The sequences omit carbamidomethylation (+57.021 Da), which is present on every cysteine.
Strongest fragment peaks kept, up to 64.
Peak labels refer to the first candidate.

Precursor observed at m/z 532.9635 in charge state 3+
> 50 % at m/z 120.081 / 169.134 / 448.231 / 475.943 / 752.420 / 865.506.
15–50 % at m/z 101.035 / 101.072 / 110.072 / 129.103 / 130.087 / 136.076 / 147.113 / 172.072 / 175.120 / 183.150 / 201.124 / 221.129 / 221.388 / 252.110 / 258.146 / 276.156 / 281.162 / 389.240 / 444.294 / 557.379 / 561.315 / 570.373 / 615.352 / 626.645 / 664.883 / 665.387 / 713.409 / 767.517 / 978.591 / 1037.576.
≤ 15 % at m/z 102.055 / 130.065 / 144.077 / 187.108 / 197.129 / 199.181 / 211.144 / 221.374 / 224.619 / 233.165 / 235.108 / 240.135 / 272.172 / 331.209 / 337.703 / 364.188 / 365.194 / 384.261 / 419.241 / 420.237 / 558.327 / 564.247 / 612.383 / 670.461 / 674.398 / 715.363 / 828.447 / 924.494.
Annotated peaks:
y1	147.113
y2	276.156
y3	389.240
y5	665.387
y6	752.420
y7	865.506
y8	978.591
y9²⁺	558.327
y11²⁺	615.352
y12²⁺	664.883
y13²⁺	713.409
y13³⁺	475.943
b1	101.035
b2	172.072
y1-H2O	129.103
y1-NH3	130.087
y2-H2O	258.146
a2	144.077
internal GGH	252.110
internal LSY	364.188
internal GGHI	365.194
internal PVGGH	448.231
internal PVGGHI	561.315
Imm-E	102.055
Imm-H	110.072
Imm-Y	136.076
Proposed peptide: [+43.0058]-GAPVGGHILSYLLEK
ID confidence: 99%
PTMs: carbamylation on the N-terminus
Calculated mass: 1595.8671 Da
Precursor neutral mass: 1595.869 Da
Order not shown by the fragments: Y11-L12

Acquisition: Source organism: Homo sapiens. The sample: material: kidney tissue; method: LC-MS/MS, Q Exactive HF. Protein cleavage by trypsin. Dissociation method: HCD.